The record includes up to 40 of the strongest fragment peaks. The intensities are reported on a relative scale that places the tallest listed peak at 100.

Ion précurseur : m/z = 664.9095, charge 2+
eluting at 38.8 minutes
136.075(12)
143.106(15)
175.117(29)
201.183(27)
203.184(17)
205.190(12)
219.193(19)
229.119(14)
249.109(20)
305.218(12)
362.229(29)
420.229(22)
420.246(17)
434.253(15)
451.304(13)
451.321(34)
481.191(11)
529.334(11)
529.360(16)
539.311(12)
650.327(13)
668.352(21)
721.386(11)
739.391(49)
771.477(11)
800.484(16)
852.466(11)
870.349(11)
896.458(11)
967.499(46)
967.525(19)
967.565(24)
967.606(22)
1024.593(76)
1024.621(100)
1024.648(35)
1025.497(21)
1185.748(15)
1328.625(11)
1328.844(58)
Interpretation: [iTRAQ8plex]-GPVLEALVAR
Estimated confidence: very likely
Other possibilities: none in contention
Elemental formula: C53[13C]7H105N16[15N]O16
Calculated mass: 1327.8130 Da
Mass error: -6.5 ppm
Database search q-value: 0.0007
Protein's organism: Felis catus
Neutral mass: 1327.804 Da
Peaks accounted for: 175.12: y1, 362.23: b1, 967.61: y9, 800.48: b5, 771.48: y7

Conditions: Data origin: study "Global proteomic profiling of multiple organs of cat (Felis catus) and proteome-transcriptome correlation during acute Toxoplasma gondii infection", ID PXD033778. The analysed material came from Felis catus. Protein cleavage by trypsin. Instrument = TripleTOF 5600.